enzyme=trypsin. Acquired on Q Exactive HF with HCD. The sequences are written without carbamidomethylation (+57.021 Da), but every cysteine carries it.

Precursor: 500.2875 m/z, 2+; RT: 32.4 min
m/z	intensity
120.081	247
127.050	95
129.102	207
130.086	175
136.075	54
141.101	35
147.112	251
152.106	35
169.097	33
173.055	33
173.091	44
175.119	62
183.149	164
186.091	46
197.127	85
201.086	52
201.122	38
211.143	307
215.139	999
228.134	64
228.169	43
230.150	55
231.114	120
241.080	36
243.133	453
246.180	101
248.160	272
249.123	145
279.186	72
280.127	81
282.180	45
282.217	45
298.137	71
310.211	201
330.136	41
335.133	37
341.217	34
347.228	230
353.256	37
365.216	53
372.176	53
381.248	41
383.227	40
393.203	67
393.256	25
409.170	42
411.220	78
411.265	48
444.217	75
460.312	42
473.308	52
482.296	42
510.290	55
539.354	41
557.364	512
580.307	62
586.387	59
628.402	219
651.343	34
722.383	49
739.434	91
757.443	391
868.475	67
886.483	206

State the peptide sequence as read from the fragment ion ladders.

Precursor: m/z 500.2875; charge: 2+; neutral mass: 998.560 Da.

The y series is read from the C-terminus and starts from water plus a proton (19.018):
y1 147.112: +128.094 = K
y2 248.160: +101.048 = T
y3 347.228: +99.068 = V
y4 460.312: +113.084 = L/I
y5 557.364: +97.052 = P
y6 628.402: +71.038 = A
y7 757.443: +129.041 = E
y8 886.483: +129.040 = E
Remainder from the last y ion to MH+: 113.08 = L/I

For the b series, read from the N-terminus and start from a proton (1.007):
b2 243.133: +242.126 = a gap (could be E + L/I, or K + N, in either order)
b3 372.176: +129.043 = E

Result: LEEAPLVTK, 998.565 Da (calculated). The steps do not tell L from I, so the letters chosen there are not shown by the ladders.

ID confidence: near certain
Peak identities: 129.102 -> y1-18; 130.086 -> y1-17; 141.101 -> internal AP-28; 147.112 -> y1; 169.097 -> internal AP; 173.091 -> internal EA-28; 183.149 -> internal PL-28; 201.086 -> internal EA; 201.122 -> internal VT; 211.143 -> internal PL; 215.139 -> a2; 230.150 -> y2-18; 243.133 -> b2; 248.160 -> y2; 279.186 -> y5^2; 280.127 -> internal EAP-18; 282.180 -> internal APL; 298.137 -> internal EAP; 310.211 -> internal PLV; 347.228 -> y3; 372.176 -> b3; 381.248 -> internal APLV; 411.220 -> internal EAPL; 460.312 -> y4; 539.354 -> y5-18; 557.364 -> y5; 628.402 -> y6; 739.434 -> y7-18; 757.443 -> y7; 868.475 -> y8-18; 886.483 -> y8